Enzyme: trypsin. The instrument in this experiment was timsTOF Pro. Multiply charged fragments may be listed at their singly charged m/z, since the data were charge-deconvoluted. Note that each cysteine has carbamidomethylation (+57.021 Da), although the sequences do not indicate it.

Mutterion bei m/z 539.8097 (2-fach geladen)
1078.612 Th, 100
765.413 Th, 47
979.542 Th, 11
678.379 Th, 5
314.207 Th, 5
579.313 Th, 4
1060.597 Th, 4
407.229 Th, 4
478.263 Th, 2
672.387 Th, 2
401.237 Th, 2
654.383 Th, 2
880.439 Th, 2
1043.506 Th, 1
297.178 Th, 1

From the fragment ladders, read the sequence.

Precursor at m/z 539.8097 and 2+, hence neutral mass 1077.605 Da.

The y-ion series, read from the C-terminus, with a start of 19.018 (water plus a proton):
y ion 407.229: +388.211 = a gap (residues unknown)
y ion 478.263: +71.034 = A
y ion 579.313: +101.050 = T
y ion 678.379: +99.066 = V
y ion 765.413: +87.034 = S
y ion 979.542: +214.129 = a gap that fits L/I + T (order open)
Remainder from the last y ion to MH+: 99.07 = V

The b-ion series, read from the N-terminus, with a start of 1.007 (one proton):
b ion 314.207: +313.200 = a gap (residues unknown)
b ion 401.237: +87.030 = S
b ion 672.387: +271.150 = a gap (residues unknown)
Remaining mass between the last b ion and MH+ - H2O: 388.21 = a gap (residues unknown)

That gives V<gap 214.129>SVTA<gap 388.211>; these steps do not settle the rest.

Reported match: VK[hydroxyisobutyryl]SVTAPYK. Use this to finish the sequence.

214.129 Da is K[hydroxyisobutyryl], whose residues add up to 214.132.
388.211 Da is PYK, whose residues add up to 388.211.
The whole peptide comes to 1077.607 Da, against 1077.605 measured.

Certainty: 90%
Labelled peaks:
297.178  b2-NH3
314.207  b2
401.237  b3
407.229  y3
478.263  y4
579.313  y5
654.383  b6-H2O
672.387  b6
678.379  y6
765.413  y7
979.542  y8
1078.612  precursor